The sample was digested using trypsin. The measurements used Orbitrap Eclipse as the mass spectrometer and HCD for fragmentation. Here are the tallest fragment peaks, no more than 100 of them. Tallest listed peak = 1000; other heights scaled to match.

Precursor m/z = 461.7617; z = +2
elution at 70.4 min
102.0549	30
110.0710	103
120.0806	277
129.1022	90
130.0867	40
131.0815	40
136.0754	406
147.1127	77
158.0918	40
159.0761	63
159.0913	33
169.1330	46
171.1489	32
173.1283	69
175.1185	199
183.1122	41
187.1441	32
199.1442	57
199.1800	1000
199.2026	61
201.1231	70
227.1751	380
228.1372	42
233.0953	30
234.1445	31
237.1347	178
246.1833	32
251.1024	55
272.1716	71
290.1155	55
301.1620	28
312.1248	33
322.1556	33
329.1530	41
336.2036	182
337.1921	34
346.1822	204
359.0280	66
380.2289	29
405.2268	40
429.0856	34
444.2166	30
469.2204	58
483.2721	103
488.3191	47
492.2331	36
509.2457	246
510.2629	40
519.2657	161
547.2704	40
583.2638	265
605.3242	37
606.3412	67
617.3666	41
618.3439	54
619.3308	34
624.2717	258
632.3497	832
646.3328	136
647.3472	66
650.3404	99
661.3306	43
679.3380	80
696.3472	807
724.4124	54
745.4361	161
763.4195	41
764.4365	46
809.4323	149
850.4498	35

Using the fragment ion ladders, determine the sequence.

From precursor m/z 461.7617 and charge 2+, the neutral mass comes to 921.509 Da.

y series, reading in from the C-terminus, initial value water plus a proton (19.018):
y1 175.1185: +156.1007 = R
y2 322.1556: +147.0371 = M(+15.99)
y3 469.2204: +147.0648 = F
y4 583.2638: +114.0434 = N
y5 696.3472: +113.0834 = L/I
y6 809.4323: +113.0851 = L/I
Remainder from the last y ion to MH+: 113.08 = L/I

Peptide matched to the spectrum: IILNFM[Oxidation]R, computed mass 921.511 Da. Note that the steps do not separate L from I.

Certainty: firm
Annotation: Imm-F (120.0806); y1-NH3 (158.0918); y1 (175.1185); a2 (199.1800); b2 (227.1751); y2 (322.1556); y3-CH4SO (405.2268); y3 (469.2204); y4-CH4SO (519.2657); y4 (583.2638); y5-CH4SO (632.3497); y5 (696.3472); y6-CH4SO (745.4361); y6 (809.4323)